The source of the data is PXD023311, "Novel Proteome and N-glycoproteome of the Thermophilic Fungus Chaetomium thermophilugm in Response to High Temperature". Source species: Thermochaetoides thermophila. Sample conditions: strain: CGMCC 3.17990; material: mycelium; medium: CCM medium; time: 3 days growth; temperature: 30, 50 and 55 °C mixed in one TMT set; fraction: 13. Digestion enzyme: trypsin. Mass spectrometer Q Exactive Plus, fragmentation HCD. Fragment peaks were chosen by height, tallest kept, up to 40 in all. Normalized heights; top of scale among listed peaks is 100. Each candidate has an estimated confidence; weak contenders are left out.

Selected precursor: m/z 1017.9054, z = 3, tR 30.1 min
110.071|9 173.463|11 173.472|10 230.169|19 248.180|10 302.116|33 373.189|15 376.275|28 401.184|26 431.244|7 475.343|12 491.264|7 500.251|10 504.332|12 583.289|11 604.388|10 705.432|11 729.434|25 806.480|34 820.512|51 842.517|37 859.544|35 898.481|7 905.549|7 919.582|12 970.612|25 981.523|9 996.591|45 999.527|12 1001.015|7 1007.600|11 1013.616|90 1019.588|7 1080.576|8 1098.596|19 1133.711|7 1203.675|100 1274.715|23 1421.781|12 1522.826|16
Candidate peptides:
* [TMT6plex]-SNPQELTVPVVGGHSGETIVPLFSK[TMT6plex] selected as M+1 [90%]
Calculated monoisotopic mass: 3049.6854 Da
Share of listed intensity explained: 23%
Backbone bonds with an ion: 8 of 24
Protein match: Malate dehydrogenase (CTHT_0070260, G0SHJ7)
Residues: 166-190
Protein's organism: Chaetomium thermophilum
Stretches of unproven order: S1-N2, P3-L6, P9-E17, T18-I19, P21-S24
Explained peaks: 820.512 is y5; 376.275 is y1; 1098.596 is b8; 230.169 is tag ion; 999.527 is b7; 919.582 is y6; 110.071 is Imm-H; 981.523 is b7-H2O; 1080.576 is b8-H2O; 1133.711 is y8; 431.244 is b2; 1001.015 is b18-H2O 2+; 898.481 is b6